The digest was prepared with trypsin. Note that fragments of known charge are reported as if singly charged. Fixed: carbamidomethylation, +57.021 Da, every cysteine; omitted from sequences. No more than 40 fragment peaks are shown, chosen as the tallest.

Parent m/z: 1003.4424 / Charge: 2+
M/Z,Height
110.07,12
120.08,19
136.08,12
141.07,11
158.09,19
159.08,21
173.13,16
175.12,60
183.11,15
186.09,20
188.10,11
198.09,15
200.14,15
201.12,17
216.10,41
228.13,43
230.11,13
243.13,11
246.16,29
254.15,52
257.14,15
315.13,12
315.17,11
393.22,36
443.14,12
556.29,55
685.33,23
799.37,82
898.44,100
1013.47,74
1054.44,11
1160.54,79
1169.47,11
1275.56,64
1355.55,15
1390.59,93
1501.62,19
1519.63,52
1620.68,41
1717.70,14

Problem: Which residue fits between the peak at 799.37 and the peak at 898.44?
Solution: The gap comes to 99.07. The residue that fits is valine (V), residue mass 99.07.

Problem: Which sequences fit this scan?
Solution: ASLNTEDDFDVNEYFAR
ID confidence: very high, 99%

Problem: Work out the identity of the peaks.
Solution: y7 at 898.44, y11 at 1390.59, y6 at 799.37, y9 at 1160.54, y8 at 1013.47, y10 at 1275.56, y1 at 175.12, y4 at 556.29, b3-H2O at 254.15, y12 at 1519.63, LN internal at 228.13, y13 at 1620.68, NT internal at 216.10, y3 at 393.22, y2 at 246.16, y5 at 685.33, b2 at 159.08, imm(F) at 120.08, y12-H2O at 1501.62, y1-NH3 at 158.09, SL internal at 201.12, SL-CO internal at 173.13, NT-H2O internal at 198.09, SL-H2O internal at 183.11, LN-CO internal at 200.14, y14-NH3 at 1717.70, imm(Y) at 136.08, SLN internal at 315.17, NT-CO internal at 188.10, b2-H2O at 141.07